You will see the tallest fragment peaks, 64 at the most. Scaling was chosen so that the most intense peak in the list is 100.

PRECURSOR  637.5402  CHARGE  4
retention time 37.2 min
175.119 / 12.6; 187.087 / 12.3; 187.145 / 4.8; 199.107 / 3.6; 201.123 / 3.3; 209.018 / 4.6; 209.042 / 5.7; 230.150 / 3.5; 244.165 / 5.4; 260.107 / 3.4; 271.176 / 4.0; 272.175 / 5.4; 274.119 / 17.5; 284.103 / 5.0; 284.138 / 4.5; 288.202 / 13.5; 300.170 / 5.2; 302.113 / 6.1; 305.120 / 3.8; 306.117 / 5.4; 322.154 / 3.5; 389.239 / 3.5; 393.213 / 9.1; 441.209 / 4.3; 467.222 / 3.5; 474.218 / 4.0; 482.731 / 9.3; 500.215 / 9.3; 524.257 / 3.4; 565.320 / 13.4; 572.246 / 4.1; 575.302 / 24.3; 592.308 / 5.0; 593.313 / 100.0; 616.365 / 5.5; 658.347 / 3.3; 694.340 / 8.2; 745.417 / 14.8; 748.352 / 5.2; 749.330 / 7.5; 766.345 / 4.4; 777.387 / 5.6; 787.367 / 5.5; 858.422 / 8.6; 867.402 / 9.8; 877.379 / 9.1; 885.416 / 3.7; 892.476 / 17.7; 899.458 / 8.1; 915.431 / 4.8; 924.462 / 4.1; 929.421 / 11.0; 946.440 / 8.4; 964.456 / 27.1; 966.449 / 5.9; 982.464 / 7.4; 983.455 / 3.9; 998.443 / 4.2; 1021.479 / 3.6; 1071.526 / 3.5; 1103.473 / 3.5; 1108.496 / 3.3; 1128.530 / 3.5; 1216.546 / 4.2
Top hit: DWKPWTDC[Propionamide]LWYPTQNMYTK
Assignment confidence: tentative
Neutral mass: 2546.132 Da
Annotation:
175.119 / 12.6 <?>; 187.087 / 12.3 <?>; 187.145 / 4.8 <?>; 199.107 / 3.6 <?>; 201.123 / 3.3 <?>; 209.018 / 4.6 <?>; 209.042 / 5.7 <?>; 230.150 / 3.5 <y2-H2O>; 244.165 / 5.4 <?>; 260.107 / 3.4 <?>; 271.176 / 4.0 <?>; 272.175 / 5.4 <?>; 274.119 / 17.5 <a2>; 284.103 / 5.0 <b2-H2O>; 284.138 / 4.5 <?>; 288.202 / 13.5 <?>; 300.170 / 5.2 <?>; 302.113 / 6.1 <b2>; 305.120 / 3.8 <?>; 306.117 / 5.4 <?>; 322.154 / 3.5 <?>; 389.239 / 3.5 <?>; 393.213 / 9.1 <y3-H2O>; 441.209 / 4.3 <internal PTQN>; 467.222 / 3.5 <?>; 474.218 / 4.0 <internal C[Propionamide]LW>; 482.731 / 9.3 <y8-H2O^2>; 500.215 / 9.3 <internal PWTD>; 524.257 / 3.4 <y4-H2O>; 565.320 / 13.4 <?>; 572.246 / 4.1 <?>; 575.302 / 24.3 <?>; 592.308 / 5.0 <?>; 593.313 / 100.0 <?>; 616.365 / 5.5 <?>; 658.347 / 3.3 <?>; 694.340 / 8.2 <?>; 745.417 / 14.8 <?>; 748.352 / 5.2 <?>; 749.330 / 7.5 <?>; 766.345 / 4.4 <y6-H2O>; 777.387 / 5.6 <?>; 787.367 / 5.5 <?>; 858.422 / 8.6 <?>; 867.402 / 9.8 <y13^2>; 877.379 / 9.1 <?>; 885.416 / 3.7 <y7>; 892.476 / 17.7 <?>; 899.458 / 8.1 <?>; 915.431 / 4.8 <?>; 924.462 / 4.1 <?>; 929.421 / 11.0 <b7>; 946.440 / 8.4 <b14^2>; 964.456 / 27.1 <y8-H2O>; 966.449 / 5.9 <?>; 982.464 / 7.4 <y8>; 983.455 / 3.9 <?>; 998.443 / 4.2 <?>; 1021.479 / 3.6 <?>; 1071.526 / 3.5 <?>; 1103.473 / 3.5 <b8>; 1108.496 / 3.3 <?>; 1128.530 / 3.5 <?>; 1216.546 / 4.2 <b9>

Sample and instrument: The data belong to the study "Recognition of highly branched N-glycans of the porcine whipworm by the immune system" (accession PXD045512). Organism: Trichuris suis. SDS-PAGE band excised, reduced, alkylated, in-gel trypsin digestion; nano-LC on Acclaim PepMap C18 (25 cm) with acetonitrile/formic acid gradient; Q Exactive HF Orbitrap, positive mode, top-10 HCD data-dependent acquisition. Proteolysis was carried out with trypsin.